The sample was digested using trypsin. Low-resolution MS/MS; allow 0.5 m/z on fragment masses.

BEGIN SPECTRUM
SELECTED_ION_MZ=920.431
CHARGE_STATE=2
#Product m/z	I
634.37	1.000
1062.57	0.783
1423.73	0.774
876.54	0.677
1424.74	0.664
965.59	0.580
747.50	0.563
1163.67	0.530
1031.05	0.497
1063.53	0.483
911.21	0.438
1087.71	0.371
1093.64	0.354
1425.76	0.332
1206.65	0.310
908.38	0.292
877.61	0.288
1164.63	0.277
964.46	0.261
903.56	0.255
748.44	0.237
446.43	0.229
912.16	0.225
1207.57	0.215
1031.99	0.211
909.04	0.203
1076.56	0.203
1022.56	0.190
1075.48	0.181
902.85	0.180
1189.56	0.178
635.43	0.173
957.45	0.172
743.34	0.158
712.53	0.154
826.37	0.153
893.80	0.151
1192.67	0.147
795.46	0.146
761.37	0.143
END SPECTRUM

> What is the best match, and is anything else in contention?
TSNNPYTWEIGMGELK
Certainty: secure

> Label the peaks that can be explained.
y4 (446.43), y6 (634.37), y6 13C (635.43), y12++ (712.53), y7 (747.50), y7 13C (748.44), b7-NH3 (761.37), y8 (876.54), y8 13C (877.61), precursor-H2O++ (911.21), b8 (964.46), y9 (1062.57), y9 13C (1063.53), b9-H2O (1075.48), b9-NH3 (1076.56), b9 (1093.64), y10 (1163.67), y10 13C (1164.63), b10-NH3 (1189.56), b10 (1206.65), b10 13C (1207.57), y12 (1423.73), y12 13C (1424.74)

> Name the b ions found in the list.
b8, b9 and b10.

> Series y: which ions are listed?
y4, y6, y7, y8, y9, y10 and y12.

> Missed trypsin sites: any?
No site was missed.